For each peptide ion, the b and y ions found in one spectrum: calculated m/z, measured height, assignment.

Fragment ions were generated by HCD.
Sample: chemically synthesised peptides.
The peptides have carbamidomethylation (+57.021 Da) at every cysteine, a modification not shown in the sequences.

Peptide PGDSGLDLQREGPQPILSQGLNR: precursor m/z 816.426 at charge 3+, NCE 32
155.081/20 b2
175.119/8 y1
270.108/47 b3
357.140/20 b4
414.162/8 b5
459.267/8 y4
499.293/8 y9^2
520.262/4 b10^2
527.246/10 b6
584.783/4 b11^2
587.326/8 y5
611.849/2 y11^2
613.294/8 b12^2
642.273/27 b7
661.820/6 b13^2
674.358/33 y6
725.850/39 b14^2
755.357/6 b8
774.376/10 b15^2
782.931/20 y14^2
787.442/45 y7
830.918/10 b16^2
846.961/24 y15^2
883.416/4 b9
887.460/8 b17^2
900.526/10 y8
903.503/61 y16^2
930.976/2 b18^2
961.016/75 y17^2
997.579/100 y9
1017.558/20 y18^2
1039.517/4 b10
1046.069/51 y19^2
1089.585/49 y20^2
1125.637/6 y10
1147.098/31 y21^2
1168.559/6 b11
1175.609/73 y22^2
1222.690/6 y11
1225.581/10 b12
1279.712/6 y12
1450.692/12 b14

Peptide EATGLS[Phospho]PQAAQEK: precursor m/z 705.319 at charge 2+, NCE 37
147.113/33 y1
201.087/31 b2
276.155/25 y2
302.135/6 b3
386.203/41 y7^2
404.214/17 y3
475.251/46 y4
546.288/69 y5
674.347/26 y6
771.400/100 y7
938.398/8 y8
1108.503/4 y10

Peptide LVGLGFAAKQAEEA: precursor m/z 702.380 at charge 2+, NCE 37
213.160/72 b2
219.098/4 y2
270.181/100 b3
348.140/1 y3
383.265/2 b4
511.251/2 y10^2
547.236/4 y5
675.331/19 y6
746.368/13 y7
817.405/8 y8
964.473/3 y9
985.583/2 b10
1021.495/8 y10
1056.620/2 b11
1185.663/1 b12
1191.600/6 y12

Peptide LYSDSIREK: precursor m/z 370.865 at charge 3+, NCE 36
147.113/7 y1
273.174/2 y4^2
276.155/6 y2
316.690/13 y5^2
374.203/7 y6^2
417.719/4 y7^2
432.257/26 y3
545.341/21 y4
632.373/100 y5
747.400/47 y6
834.432/59 y7
835.431/19 b7

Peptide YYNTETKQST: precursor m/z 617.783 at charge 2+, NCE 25
120.066/12 y1
207.098/22 y2
327.134/56 b2
335.156/6 y3
441.177/14 b3
454.720/5 y8^2
463.251/14 y4
514.738/6 b8^2
536.251/6 y9^2
542.225/8 b4
558.254/19 b9^2
564.299/31 y5
671.267/5 b5
693.341/22 y6
772.315/5 b6
794.389/36 y7
900.410/5 b7
908.432/100 y8
1028.468/24 b8
1071.495/13 y9
1115.500/11 b9

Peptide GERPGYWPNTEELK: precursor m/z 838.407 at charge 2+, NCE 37
147.113/47 y1
187.071/4 b2
260.197/42 y2
343.172/39 b3
389.239/10 y3
423.698/4 b7^2
472.225/9 b8^2
497.247/4 b5
518.282/6 y4
529.246/4 b9^2
579.770/8 b10^2
619.330/5 y5
644.291/4 b11^2
660.310/33 b6
733.373/2 y6
745.375/2 y12^2
830.425/30 y7
846.389/100 b7
943.442/2 b8
1016.505/6 y8
1057.485/22 b9
1158.533/8 b10
1287.575/24 b11
1333.642/4 y11
1416.618/35 b12
1529.702/2 b13

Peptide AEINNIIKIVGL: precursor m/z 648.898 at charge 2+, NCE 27
132.102/19 y1
189.123/68 y2
201.087/51 b2
288.192/27 y3
314.171/14 b3
401.276/6 y4
428.214/9 b4
448.764/30 b8^2
492.316/2 y9^2
505.306/22 b9^2
529.371/40 y5
542.257/20 b5
548.858/11 y10^2
554.840/7 b10^2
583.351/3 b11^2
642.455/84 y6
655.341/43 b6
755.539/23 y7
768.425/39 b7
869.582/24 y8
896.520/47 b8
983.625/44 y9
1009.604/100 b9
1096.709/12 y10
1108.672/47 b10
1165.694/10 b11

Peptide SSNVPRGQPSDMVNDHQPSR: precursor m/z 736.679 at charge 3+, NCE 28
289.114/33 b3
312.664/33 y5^2
359.204/83 y3
388.183/33 b4
427.199/33 y7^2
487.262/33 y4
542.254/83 y9^2
563.268/33 b11^2
624.321/33 y5
628.788/17 b12^2
691.810/33 y12^2
739.348/33 y6
826.417/50 b8
853.391/100 y7
861.387/33 b16^2
910.926/83 y16^2
925.416/67 b17^2
952.460/17 y8
1017.458/33 b19^2
1125.528/67 b11
1256.569/17 b12